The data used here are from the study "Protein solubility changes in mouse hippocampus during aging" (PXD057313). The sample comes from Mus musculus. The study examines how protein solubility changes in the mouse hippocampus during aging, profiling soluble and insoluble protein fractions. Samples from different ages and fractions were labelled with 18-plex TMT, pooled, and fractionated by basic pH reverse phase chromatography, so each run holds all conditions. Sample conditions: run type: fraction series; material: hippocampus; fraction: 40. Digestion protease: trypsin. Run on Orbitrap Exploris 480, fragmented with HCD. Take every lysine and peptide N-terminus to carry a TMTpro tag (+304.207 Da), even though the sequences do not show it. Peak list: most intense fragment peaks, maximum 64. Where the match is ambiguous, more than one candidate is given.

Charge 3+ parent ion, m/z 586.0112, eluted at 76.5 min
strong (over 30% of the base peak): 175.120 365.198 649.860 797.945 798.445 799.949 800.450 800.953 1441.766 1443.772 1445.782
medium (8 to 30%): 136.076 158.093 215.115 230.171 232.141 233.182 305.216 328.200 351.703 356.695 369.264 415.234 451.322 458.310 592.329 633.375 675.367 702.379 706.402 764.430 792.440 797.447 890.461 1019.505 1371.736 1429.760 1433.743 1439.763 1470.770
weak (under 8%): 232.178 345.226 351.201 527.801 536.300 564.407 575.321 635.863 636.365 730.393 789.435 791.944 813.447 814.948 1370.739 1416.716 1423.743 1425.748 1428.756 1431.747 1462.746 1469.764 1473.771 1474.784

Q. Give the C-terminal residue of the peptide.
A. Arginine, written R.

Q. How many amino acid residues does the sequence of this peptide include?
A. It contains 10 residues.

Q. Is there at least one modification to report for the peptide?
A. Modifications to report: none.

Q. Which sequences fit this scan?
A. KESTDEILGR
Estimated confidence: very strong, 99%

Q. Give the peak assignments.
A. 175.120 (y1), 232.141 (y2), 345.226 (y3), 458.310 (y4), 702.379 (y6), 890.461 (y8), 1019.505 (y9), 369.264 (b1^2), 649.860 (b6^2), 706.402 (b7^2), 158.093 (y1-17), 215.115 (y2-17), 328.200 (y3-17), 305.216 (whole tag)

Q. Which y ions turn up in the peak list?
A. y1, y2, y3, y4, y6, y8 and y9.